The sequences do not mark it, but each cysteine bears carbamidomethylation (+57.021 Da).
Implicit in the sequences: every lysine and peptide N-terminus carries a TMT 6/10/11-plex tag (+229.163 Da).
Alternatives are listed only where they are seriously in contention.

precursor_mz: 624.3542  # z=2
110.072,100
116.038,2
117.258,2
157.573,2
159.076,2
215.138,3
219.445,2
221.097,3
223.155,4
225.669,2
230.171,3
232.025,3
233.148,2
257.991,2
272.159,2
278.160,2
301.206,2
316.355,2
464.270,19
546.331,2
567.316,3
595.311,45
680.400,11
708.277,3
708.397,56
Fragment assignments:
ion	m/z
y2	233.148
b1	301.206
b2	464.270
b3	595.311
b4	708.397
y2-18	215.138
y3-18	272.159
a3	567.316
a4	680.400
internal GT	159.076
Imm-H	110.072
whole tag	230.171
Ranked matches:
1. AYMLHIGTL, 95%
Modified residues: only the fixed ones; Formula: C55[13C]4H95N12[15N]O14S; Matched intensity: 89%; Source protein: Proline-serine-threonine phosphatase-interacting protein 2 (PSTPIP2, Q9H939); Protein's organism: Homo sapiens; Observed mass: 1246.694 Da; Cleavage: one end was not made by the enzyme

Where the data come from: Taxonomy: Homo sapiens. Sample conditions: material: lysate mix of HEK293, K-562, HepG2 cells and placenta; method: kinobeads pull-down, TMT labelled. Proteins were digested with trypsin.